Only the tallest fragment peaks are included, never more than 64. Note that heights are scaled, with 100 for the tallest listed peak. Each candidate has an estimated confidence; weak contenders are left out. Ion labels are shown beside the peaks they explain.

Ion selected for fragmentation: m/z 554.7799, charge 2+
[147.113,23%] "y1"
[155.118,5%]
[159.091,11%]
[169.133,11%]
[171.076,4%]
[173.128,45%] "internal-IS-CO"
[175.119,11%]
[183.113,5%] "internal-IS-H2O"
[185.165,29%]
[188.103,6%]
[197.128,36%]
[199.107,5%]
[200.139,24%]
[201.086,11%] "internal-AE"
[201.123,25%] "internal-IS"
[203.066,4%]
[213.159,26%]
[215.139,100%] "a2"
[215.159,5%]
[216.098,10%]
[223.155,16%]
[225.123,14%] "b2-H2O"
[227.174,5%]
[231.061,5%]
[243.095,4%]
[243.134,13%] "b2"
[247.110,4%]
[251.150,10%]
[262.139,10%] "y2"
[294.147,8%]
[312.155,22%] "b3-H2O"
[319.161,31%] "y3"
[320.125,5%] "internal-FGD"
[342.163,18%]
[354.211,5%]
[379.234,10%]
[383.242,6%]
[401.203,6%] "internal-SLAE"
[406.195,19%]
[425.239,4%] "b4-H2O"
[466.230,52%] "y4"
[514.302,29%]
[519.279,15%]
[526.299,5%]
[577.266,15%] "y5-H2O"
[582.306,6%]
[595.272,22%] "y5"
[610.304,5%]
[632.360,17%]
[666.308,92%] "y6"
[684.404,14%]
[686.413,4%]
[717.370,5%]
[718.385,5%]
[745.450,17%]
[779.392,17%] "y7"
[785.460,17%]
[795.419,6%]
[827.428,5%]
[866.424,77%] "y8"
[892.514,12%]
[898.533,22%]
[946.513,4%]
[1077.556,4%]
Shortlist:
1. EISLAEFGDK, probability 0.99
Modifications: none; Intensity explained: 54%; Source protein: histidine kinase (B9G79_17255, A0A1Z3NCJ7); Taxon: Bdellovibrio bacteriovorus

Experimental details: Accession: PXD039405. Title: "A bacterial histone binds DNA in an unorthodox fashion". Proteins were subjected to digestion with trypsin. Tandem mass spectra were obtained by HCD.